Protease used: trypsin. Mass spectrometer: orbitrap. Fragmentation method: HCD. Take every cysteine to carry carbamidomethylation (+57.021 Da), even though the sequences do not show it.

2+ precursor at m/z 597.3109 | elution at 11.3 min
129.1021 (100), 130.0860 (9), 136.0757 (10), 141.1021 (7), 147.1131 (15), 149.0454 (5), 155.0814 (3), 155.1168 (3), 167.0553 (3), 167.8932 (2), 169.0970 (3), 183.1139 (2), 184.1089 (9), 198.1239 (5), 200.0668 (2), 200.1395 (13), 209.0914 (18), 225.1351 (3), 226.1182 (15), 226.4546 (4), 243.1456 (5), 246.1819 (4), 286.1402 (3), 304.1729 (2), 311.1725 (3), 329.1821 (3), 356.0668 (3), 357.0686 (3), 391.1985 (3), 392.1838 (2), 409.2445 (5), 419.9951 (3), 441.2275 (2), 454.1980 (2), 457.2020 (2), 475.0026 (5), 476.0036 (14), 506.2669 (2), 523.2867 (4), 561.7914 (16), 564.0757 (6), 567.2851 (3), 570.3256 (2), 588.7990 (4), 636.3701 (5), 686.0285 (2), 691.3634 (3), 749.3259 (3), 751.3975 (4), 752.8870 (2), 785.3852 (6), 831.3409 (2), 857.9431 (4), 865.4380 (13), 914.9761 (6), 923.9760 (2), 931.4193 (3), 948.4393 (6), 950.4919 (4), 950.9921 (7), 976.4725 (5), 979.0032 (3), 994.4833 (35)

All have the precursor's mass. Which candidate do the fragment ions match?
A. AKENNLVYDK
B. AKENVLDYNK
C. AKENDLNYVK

Choose C, AKENDLNYVK. b and y ions with a match: 7 for A, 7 for B and 13 for C.

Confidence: 0.99
Peak annotations: y1-H2O = 129.1021, y1-NH3 = 130.0860, imm. Y = 136.0757, y1 = 147.1131, b2-NH3 = 183.1139, b2 = 200.1395, y2 = 246.1819, b3-H2O = 311.1725, b3 = 329.1821, internal-LNY = 391.1985, y3 = 409.2445, internal-NDLN = 457.2020, y4 = 523.2867, y9²⁺ = 561.7914, prec-NH3²⁺ = 588.7990, y5 = 636.3701, y6 = 751.3975, b7 = 785.3852, y7 = 865.4380, b8-NH3 = 931.4193, b8 = 948.4393, y8-H2O = 976.4725, y8 = 994.4833